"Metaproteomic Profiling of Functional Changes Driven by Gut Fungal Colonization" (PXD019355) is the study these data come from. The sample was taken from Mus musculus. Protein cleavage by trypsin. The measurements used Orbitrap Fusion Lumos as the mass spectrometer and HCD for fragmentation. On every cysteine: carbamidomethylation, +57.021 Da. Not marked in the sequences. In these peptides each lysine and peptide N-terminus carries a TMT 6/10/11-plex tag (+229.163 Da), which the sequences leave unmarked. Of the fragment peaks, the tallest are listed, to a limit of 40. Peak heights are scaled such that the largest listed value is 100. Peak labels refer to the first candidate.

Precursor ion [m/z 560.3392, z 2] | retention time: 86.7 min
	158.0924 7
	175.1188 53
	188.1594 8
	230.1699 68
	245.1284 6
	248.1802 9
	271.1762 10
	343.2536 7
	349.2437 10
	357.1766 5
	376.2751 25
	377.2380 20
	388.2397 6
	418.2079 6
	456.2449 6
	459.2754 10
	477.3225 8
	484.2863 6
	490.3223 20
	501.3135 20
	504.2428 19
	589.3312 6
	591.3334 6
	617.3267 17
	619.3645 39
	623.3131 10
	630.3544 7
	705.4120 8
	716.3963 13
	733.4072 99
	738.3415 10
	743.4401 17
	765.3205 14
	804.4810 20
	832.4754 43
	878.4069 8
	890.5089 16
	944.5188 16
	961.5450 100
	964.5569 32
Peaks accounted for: 158.0924 [y1-NH3] | 175.1188 [y1] | 230.1699 [tag ion] | 271.1762 [y2-NH3] | 349.2437 [a1] | 357.1766 [int(LQD)] | 377.2380 [b1] | 456.2449 [int(LQDV)] | 484.2863 [y4-H2O] | 490.3223 [b2] | 630.3544 [y5] | 705.4120 [a4] | 733.4072 [b4] | 743.4401 [y6] | 804.4810 [a5] | 832.4754 [b5]
Possible identities:
- FLQDVLR - high
PTMs: only the fixed ones; Mass error: -1.1 ppm; Explained intensity: 49%; Backbone bonds with an ion: 5 of 6; Organism: Mus musculus; Measured neutral mass: 1118.664 Da; Order taken from the database: Q3-D4